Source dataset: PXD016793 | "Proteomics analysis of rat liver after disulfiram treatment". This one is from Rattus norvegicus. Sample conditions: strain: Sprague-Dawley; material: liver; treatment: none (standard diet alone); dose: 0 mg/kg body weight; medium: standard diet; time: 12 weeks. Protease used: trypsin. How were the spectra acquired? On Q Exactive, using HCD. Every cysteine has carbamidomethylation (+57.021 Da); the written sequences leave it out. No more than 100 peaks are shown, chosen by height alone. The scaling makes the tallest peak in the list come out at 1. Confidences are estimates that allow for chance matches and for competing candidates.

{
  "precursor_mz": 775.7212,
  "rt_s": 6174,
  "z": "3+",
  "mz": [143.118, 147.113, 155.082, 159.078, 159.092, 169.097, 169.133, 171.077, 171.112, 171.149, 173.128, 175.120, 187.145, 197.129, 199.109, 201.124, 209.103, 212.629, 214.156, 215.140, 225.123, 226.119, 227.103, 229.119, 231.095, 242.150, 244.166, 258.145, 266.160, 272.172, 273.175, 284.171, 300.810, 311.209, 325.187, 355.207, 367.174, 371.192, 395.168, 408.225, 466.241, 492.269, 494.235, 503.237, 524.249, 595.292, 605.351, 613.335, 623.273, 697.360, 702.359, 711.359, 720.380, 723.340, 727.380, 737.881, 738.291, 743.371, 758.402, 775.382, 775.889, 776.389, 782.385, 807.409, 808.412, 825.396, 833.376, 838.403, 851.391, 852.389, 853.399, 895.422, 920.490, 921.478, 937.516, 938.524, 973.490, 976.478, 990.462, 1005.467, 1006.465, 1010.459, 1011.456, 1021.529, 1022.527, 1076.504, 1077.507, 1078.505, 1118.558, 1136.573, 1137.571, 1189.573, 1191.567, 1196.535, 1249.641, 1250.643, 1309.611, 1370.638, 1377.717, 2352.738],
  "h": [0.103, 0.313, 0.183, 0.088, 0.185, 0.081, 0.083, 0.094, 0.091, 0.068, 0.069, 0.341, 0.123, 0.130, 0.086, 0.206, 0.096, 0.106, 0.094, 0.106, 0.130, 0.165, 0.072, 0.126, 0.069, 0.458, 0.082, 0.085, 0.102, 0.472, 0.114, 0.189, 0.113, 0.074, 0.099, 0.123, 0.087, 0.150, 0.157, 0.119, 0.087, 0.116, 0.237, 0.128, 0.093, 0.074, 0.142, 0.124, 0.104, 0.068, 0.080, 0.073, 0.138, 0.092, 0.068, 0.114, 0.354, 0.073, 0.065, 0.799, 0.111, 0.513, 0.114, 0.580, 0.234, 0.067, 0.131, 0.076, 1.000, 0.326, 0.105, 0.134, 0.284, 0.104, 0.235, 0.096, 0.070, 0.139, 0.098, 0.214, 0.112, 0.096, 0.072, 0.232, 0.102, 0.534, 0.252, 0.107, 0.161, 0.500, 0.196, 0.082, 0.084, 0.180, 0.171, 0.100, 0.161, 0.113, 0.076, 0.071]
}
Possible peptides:
- AADHVEDLPGALS(+27.99)TLSDLHAHK: 0.85
Chemical formula: C100H157N29O35
Calculated monoisotopic mass: 2324.1397 Da
Matched intensity: 58%
Bond coverage: 18 of 21
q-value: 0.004
Precursor neutral mass: 2324.142 Da
Labelled peaks:
mz,ion
147.11,y1
155.08,int PG
173.13,int LS-CO
187.15,int TL-CO
197.13,int TL-H2O
201.12,int LS
209.10,int HA
215.14,int TL
226.12,int PGA
229.12,int VE
242.15,int GAL
266.16,y2-H2O
284.17,y2
355.21,y3
367.17,a4
395.17,b4
466.24,a5
492.27,y4
494.24,b5
503.24,b10++
595.29,b12++
605.35,y5
623.27,b6
702.36,y6-H2O
720.38,y6
737.88,y14++
738.29,b7
807.41,y7
808.41,y7 iso1
833.38,b8-H2O
851.39,b8
852.39,b8 iso1
853.40,b8 iso2
920.49,y8
1005.47,b10
1006.47,b10 iso1
1021.53,y9
1022.53,y9 iso1
1076.50,b11
1077.51,b11 iso1
1078.51,b11 iso2
1118.56,y10-H2O
1136.57,y10
1137.57,y10 iso1
1189.57,b12
1249.64,y11
1250.64,y11 iso1
1377.72,y13